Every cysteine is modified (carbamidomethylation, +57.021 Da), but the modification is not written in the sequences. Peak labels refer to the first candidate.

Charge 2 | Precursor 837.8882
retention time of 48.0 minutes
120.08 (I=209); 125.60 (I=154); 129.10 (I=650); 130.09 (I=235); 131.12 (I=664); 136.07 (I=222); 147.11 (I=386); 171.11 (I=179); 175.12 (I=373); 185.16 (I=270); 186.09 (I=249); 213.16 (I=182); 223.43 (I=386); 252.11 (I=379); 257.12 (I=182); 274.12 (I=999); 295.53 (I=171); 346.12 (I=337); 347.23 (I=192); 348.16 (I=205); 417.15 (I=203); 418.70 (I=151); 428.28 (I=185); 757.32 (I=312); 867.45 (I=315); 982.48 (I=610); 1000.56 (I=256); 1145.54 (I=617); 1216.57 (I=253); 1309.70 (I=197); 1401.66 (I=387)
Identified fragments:
- 120.08: Imm-F
- 129.10: y1-H2O
- 130.09: y1-NH3
- 136.07: Imm-Y
- 147.11: y1
- 186.09: internal GQ
- 257.12: internal GQA
- 274.12: b2
- 346.12: internal CGQ
- 347.23: y3
- 417.15: internal CGQA
- 867.45: y8
- 982.48: y9
- 1145.54: y10
- 1216.57: y11
- 1401.66: y13
Peptide: ICGQAYDSATNFTVK (99%)
Theoretical neutral mass: 1673.7719 Da | Mass error: -6.0 ppm | Share of listed intensity explained: 60% | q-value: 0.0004 | Protein: Zinc finger, MYM domain containing 1 (Zmym1, Q3TJB1) | Precursor neutral mass: 1673.762 Da | Order taken from the database: I1-C2, G3-Q4, S8-F12, T13-V14

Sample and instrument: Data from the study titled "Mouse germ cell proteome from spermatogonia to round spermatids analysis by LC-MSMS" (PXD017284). This sample is of Mus musculus origin. Sample conditions: material: male germ cells; fraction: fraction 3. Protein digestion was performed with trypsin. Recorded with HCD fragmentation (instrument: Q Exactive HF).